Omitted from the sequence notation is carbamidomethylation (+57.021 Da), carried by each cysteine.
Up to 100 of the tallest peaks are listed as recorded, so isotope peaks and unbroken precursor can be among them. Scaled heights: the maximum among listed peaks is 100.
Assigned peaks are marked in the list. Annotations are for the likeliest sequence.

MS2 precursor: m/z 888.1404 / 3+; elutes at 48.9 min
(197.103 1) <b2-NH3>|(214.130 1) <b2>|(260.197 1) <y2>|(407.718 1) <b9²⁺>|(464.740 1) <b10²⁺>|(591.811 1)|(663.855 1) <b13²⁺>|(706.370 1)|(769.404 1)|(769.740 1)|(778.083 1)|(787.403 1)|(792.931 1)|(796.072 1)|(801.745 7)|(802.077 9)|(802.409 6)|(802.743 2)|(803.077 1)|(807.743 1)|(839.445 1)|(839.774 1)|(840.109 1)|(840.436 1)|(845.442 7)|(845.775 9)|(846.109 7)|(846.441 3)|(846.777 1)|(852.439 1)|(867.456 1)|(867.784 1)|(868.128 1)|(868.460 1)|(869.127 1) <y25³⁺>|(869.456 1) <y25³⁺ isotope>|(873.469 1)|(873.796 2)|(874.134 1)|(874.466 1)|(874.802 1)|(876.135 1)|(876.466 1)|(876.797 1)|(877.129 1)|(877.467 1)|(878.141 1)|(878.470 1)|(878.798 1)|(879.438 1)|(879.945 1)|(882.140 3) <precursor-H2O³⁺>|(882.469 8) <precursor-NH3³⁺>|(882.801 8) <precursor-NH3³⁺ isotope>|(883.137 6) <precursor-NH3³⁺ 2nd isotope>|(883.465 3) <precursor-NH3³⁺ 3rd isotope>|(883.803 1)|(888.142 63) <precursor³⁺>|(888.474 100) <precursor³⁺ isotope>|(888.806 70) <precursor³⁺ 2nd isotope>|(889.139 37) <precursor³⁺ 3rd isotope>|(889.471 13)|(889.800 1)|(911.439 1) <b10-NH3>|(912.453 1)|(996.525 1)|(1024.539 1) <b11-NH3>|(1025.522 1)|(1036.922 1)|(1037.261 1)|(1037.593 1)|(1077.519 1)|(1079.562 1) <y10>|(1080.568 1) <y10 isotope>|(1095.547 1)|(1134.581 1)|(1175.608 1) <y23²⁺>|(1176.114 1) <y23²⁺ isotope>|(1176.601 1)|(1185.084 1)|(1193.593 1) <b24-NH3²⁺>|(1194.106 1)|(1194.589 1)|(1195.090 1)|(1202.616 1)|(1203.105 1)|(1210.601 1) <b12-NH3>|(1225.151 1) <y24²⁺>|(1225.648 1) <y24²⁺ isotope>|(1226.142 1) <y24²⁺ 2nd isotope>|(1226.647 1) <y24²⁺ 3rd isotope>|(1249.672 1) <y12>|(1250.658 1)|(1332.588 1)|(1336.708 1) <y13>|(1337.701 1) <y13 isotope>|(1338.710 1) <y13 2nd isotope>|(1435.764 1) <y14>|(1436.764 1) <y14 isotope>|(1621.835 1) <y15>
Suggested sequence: GRVGSGSGRNLWVSGLSSTTRATDLK (confidence 90%)
Modified residues: none
Chemical formula: C111H188N38O38
Error: +1.8 ppm
Matched intensity: 77%
Bond coverage: 11 of 25
Protein: Scaffold attachment factor B2 (SAFB2, Q14151)
Position in protein: 399-424
Protein's organism: Homo sapiens
Precursor neutral mass: 2661.399 Da
Stretches of unproven order: G4-R9, G15-L16, S17-D24, L25-K26

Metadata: Taxonomy: Homo sapiens. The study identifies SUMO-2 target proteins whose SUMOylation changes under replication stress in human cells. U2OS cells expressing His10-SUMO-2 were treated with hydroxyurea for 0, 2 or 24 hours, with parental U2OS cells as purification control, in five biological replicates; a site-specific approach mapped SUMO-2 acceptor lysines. The sample: strain: U2OS; treatment: untreated; time: 0 h; extract: His10-SUMO-2 conjugate purification (denaturing). Digested with trypsin. Fragmentation was carried out by HCD.